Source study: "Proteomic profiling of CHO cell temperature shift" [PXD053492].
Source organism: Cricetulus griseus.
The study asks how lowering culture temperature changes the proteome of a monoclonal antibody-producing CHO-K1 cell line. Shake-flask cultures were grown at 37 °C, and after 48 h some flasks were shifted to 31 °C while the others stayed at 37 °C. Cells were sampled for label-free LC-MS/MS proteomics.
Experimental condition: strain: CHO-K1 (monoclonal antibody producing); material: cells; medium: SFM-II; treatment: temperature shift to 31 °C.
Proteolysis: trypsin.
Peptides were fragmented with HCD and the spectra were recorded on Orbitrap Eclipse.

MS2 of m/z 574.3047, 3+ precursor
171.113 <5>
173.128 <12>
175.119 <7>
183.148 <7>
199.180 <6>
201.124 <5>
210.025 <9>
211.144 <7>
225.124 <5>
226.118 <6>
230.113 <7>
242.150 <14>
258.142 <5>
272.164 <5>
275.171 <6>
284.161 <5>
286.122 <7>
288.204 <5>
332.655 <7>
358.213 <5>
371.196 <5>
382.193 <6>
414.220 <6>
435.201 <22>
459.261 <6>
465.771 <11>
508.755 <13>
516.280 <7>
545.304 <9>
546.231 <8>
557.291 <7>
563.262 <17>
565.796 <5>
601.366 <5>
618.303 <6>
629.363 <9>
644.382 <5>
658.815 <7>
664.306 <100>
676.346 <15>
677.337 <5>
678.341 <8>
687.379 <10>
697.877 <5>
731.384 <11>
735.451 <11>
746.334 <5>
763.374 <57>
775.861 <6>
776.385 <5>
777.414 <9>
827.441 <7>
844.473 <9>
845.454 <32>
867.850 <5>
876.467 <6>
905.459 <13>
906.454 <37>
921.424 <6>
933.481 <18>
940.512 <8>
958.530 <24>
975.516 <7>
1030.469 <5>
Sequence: SNKPLFTGLVTQC(cam)QK
Conf.: 0.99
PTMs: carbamidomethylation on C13; Molecular formula: C75H125N21O23S; Precursor error: -3.2 ppm; Intensity explained: 59%; Backbone bonds with an ion: 8 of 14; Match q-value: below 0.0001; Order not fixed by the main ion series: S1-F6, Q14-K15
Interpreted peaks: 664.306 = y5 | 763.374 = y6 | 845.454 = b8 | 958.530 = b9 | 435.201 = y3 | 933.481 = y8 | 563.262 = y4 | 508.755 = y9-H2O^2 | 173.128 = internal-VT-CO | 687.379 = b6 | 629.363 = internal-PLFTGL | 546.231 = y4-NH3 | 940.512 = b9-H2O | 827.441 = b8-H2O | 516.280 = internal-PLFTG | 183.148 = internal-PL-CO | 230.113 = internal-TQ | 332.655 = y5^2 | 211.144 = internal-PL | 382.193 = y6^2 | 275.171 = y2 | 876.467 = y7 | 414.220 = b8-H2O^2 | 459.261 = internal-PLFT | 171.113 = internal-GL | 258.142 = y2-NH3 | 358.213 = internal-PLF | 201.124 = internal-VT